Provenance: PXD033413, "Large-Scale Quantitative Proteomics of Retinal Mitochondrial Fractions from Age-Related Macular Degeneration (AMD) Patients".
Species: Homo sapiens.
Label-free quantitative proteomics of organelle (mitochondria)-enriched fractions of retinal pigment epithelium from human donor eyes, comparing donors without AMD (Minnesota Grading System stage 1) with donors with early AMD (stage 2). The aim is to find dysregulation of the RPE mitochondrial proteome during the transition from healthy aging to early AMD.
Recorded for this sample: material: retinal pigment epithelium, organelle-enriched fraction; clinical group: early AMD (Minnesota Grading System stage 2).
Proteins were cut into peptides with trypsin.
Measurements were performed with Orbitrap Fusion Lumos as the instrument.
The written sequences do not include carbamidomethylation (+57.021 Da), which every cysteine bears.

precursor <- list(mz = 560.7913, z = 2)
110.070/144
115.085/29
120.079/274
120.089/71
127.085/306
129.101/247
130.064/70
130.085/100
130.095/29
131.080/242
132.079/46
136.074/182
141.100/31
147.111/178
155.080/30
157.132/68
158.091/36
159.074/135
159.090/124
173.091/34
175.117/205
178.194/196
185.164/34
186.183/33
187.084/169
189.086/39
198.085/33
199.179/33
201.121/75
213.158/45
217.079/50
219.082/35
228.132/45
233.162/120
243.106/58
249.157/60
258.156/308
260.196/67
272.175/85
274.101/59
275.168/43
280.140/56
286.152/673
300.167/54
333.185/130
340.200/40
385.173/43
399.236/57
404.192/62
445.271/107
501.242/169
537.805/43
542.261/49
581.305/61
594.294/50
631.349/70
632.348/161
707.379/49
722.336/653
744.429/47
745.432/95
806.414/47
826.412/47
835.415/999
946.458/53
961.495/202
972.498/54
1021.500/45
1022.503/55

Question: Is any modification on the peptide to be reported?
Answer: No.

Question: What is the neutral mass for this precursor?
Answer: Using (m/z − 1.00728) × 2, the mass is 1119.568 Da.

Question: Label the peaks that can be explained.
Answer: {"y1": 175.12, "y3": 333.19, "y5++": 280.14, "y6": 722.34, "y7": 835.42, "y8": 1021.50, "b2": 286.15, "b3": 399.24, "b8": 946.46, "y1-NH3": 158.09, "y5-NH3": 542.26, "a2": 258.16, "internal WI-CO": 272.18, "internal WI": 300.17, "immonium Y": 136.07, "immonium W": 159.09, "y8 isotope": 1022.50}

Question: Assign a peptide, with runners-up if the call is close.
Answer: VWIYPEGTR 0.99
Likely also present: SADTLWGIQK (2+), giving y1 147.11, b2 159.07, b3 274.10, y2 275.17, y4 445.27, y5 631.35, y6 744.43